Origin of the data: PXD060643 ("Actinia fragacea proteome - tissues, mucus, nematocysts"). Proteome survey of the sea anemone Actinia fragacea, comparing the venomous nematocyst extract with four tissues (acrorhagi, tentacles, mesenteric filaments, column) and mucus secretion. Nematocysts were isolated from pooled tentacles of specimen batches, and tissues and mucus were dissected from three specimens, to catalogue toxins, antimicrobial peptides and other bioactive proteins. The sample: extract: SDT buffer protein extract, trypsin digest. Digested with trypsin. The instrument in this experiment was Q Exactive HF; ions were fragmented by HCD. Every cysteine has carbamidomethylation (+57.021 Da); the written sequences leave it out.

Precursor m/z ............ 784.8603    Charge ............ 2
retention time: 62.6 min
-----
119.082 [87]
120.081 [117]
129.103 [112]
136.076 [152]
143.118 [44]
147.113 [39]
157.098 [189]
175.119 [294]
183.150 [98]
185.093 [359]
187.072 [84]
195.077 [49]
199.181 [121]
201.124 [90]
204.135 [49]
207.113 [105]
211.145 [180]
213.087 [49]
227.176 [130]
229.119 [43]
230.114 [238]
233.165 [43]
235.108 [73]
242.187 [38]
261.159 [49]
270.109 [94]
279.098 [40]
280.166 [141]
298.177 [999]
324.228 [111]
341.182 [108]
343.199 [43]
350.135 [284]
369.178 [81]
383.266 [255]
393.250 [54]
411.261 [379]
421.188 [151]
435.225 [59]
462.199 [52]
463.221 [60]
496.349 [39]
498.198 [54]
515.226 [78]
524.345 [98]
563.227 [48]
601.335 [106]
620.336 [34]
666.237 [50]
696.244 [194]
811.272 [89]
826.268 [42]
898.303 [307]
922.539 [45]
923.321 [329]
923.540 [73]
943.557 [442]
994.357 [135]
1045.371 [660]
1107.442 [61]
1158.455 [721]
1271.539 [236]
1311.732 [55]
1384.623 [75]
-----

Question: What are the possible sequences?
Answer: SPLIIFSDCDMDR (confidence 99%)

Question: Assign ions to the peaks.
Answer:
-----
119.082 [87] n/a
120.081 [117] immonium F
129.103 [112] n/a
136.076 [152] n/a
143.118 [44] n/a
147.113 [39] n/a
157.098 [189] a2
175.119 [294] y1
183.150 [98] PL-CO internal
185.093 [359] b2
187.072 [84] n/a
195.077 [49] n/a
199.181 [121] LI-CO internal
201.124 [90] n/a
204.135 [49] n/a
207.113 [105] FS-CO internal
211.145 [180] PL internal
213.087 [49] n/a
227.176 [130] LI internal
229.119 [43] n/a
230.114 [238] n/a
233.165 [43] IF-CO internal
235.108 [73] FS internal
242.187 [38] n/a
261.159 [49] IF internal
270.109 [94] n/a
279.098 [40] n/a
280.166 [141] b3-H2O
298.177 [999] b3
324.228 [111] PLI internal
341.182 [108] n/a
343.199 [43] n/a
350.135 [284] FSD internal
369.178 [81] n/a
383.266 [255] a4
393.250 [54] b4-H2O
411.261 [379] b4
421.188 [151] y3
435.225 [59] n/a
462.199 [52] n/a
463.221 [60] IFSD internal
496.349 [39] a5
498.198 [54] n/a
515.226 [78] n/a
524.345 [98] b5
563.227 [48] n/a
601.335 [106] n/a
620.336 [34] n/a
666.237 [50] n/a
696.244 [194] y5
811.272 [89] y6
826.268 [42] n/a
898.303 [307] y7
922.539 [45] n/a
923.321 [329] n/a
923.540 [73] n/a
943.557 [442] n/a
994.357 [135] n/a
1045.371 [660] y8
1107.442 [61] n/a
1158.455 [721] y9
1271.539 [236] y10
1311.732 [55] n/a
1384.623 [75] y11
-----

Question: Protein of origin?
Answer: 10-formyltetrahydrofolate dehydrogenase (LOC116305890, A0A6P8IXC6, Actinia tenebrosa), residues 702 to 714.

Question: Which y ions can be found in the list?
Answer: y1, y3, y5, y6, y7, y8, y9, y10 and y11.